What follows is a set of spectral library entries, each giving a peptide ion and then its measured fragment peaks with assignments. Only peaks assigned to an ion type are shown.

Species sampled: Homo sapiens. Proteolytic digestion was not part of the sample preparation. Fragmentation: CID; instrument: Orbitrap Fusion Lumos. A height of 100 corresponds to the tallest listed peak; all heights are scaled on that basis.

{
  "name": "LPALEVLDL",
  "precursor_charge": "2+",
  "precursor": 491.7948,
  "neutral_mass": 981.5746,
  "peaks": [[229.1182,3,"y2-H2O"],[247.1285,35,"y2"],[342.2021,7,"y3-H2O"],[360.2125,11,"y3"],[395.2645,2,"b4"],[441.2714,3,"y4-H2O"],[459.2810,28,"y4"],[524.3068,33,"b5"],[588.3251,3,"y5"],[623.3762,31,"b6"],[736.4606,70,"b7"],[851.4871,100,"b8"]]
}
Confidence: almost certain, 99%